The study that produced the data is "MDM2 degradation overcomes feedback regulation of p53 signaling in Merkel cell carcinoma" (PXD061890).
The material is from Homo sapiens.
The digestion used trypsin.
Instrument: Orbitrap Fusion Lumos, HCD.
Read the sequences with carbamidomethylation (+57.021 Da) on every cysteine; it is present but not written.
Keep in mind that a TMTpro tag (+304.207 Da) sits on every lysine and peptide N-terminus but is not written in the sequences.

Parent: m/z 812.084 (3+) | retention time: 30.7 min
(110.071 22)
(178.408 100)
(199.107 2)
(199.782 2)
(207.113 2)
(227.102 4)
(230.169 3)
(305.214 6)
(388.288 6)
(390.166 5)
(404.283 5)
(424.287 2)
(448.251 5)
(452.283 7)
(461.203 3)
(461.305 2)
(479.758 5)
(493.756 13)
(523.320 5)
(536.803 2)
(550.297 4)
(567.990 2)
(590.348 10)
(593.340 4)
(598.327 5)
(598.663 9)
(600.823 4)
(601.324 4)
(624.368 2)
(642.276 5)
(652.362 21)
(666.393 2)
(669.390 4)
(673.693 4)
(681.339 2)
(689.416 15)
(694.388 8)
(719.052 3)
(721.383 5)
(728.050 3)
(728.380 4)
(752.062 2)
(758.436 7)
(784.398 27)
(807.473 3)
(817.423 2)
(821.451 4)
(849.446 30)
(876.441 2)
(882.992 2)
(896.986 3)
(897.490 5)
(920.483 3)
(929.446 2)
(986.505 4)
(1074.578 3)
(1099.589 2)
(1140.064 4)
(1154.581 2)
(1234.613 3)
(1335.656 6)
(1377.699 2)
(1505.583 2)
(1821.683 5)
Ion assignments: b5 = 849.45, y10-H2O++ = 784.40, Imm-H = 110.07, b4 = 689.42, b6++ = 493.76, b3 = 590.35, int. TCK = 694.39, y8 = 1335.66, whole tag = 305.21, int. PEY = 390.17, b10++ iso1 = 897.49, y5 = 642.28, b1 = 404.28, b8++ iso1 = 601.32, b6 = 986.51, b8++ = 600.82, a5 = 821.45, b7++ = 550.30, y6 = 1074.58, int. ITCK = 807.47, int. PEYA = 461.20, b10++ = 896.99, y7 = 1234.61, b2 = 461.31, b7 = 1099.59
Peptide call: VGEVCHITCKPEYAY (almost certain)
Mods: only the fixed ones | Backbone bonds with an ion: 10 of 14 | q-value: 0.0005 | Taxon: Homo sapiens | Order not fixed by the main ion series: P11-Y15